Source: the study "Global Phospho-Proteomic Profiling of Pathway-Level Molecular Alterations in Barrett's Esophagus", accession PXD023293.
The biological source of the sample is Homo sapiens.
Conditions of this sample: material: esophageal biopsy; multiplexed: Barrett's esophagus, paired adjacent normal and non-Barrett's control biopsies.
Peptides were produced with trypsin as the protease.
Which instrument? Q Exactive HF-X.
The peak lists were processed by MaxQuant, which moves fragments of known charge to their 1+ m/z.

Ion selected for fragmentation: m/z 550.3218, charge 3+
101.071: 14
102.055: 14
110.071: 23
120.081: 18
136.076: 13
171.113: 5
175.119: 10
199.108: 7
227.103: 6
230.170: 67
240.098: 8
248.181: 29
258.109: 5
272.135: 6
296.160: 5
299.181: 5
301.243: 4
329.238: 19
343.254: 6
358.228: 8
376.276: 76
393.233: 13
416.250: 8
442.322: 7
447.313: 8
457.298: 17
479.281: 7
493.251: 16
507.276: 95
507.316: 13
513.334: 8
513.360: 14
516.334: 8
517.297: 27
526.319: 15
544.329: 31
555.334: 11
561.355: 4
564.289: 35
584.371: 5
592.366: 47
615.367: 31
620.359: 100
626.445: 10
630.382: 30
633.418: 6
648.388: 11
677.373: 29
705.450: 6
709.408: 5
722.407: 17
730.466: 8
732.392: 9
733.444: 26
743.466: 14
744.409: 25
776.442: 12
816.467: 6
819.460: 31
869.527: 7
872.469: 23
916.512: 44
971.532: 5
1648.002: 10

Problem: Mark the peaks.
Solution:
y1 +K(tmt): 376.28
y2 +M: 507.32
y4 +TN: 722.41
y5 +P: 819.46
y6 +P: 916.51
b1 +(tmt)-Y: 393.23
b2 +N: 507.28
b3 +I: 620.36
b4 +L: 733.44
a2: 479.28
a3: 592.37
a4: 705.45
PT-CO internal: 171.11
PT internal: 199.11
PPT internal: 296.16
Imm-Y: 136.08
tag ion: 230.17

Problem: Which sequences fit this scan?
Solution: (tmt)-YNILPPTNMK(tmt)
Confidence: 99%
Alternative assignments: none